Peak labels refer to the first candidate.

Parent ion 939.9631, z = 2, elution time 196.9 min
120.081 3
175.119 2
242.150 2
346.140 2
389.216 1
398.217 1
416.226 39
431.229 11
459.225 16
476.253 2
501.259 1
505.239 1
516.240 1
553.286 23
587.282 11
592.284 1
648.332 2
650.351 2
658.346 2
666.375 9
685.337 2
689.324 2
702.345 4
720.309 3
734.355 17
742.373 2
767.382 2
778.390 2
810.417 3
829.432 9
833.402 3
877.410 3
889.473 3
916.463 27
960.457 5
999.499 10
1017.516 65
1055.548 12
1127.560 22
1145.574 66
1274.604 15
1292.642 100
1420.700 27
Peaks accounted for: 1292.64 -> y(11), 1145.57 -> y(10), 1017.52 -> y(9), 416.23 -> y(4), 1420.70 -> y(12), 916.46 -> y(8), 553.29 -> y(5), 1127.56 -> y(10)-H2O, 734.36 -> b(6), 459.23 -> b(4), 587.28 -> b(5), 431.23 -> a(4), 999.50 -> y(9)-H2O, 666.38 -> y(6), 829.43 -> y(7), 702.35 -> y(12)-NH3²⁺, 120.08 -> immonium F, 242.15 -> internal LQ, 476.25 -> internal SFLQ, 175.12 -> y(1), 346.14 -> b(3), 398.22 -> y(4)-H2O, 389.22 -> internal FLQ, 505.24 -> internal QFQT
Sequence: [Gln->pyro-Glu]-QSFLQFQTSYLHPSGR (99%)
Formula: C86H123N23O25
Calculated mass: 1877.9060 Da
Share of listed intensity explained: 88%
Neutral mass: 1877.912 Da
Residues the ladder does not order: Q1-F3, P13-G15

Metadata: The study's record names Homo sapiens and Toxoplasma gondii RH. Conditions of this sample: strain: RH AP2XII-1 mAID / AP2XI-2 mAID; material: infected human foreskin fibroblast cells; genotype: AP2XII-1 and AP2XI-2 conditional double knockdown (auxin-inducible degron); treatment: indole-3-acetic acid (AP2 depletion); time: 48 h; medium: DMEM with 10% fetal bovine serum. Digest: trypsin. Note that the instrument was Q Exactive HF.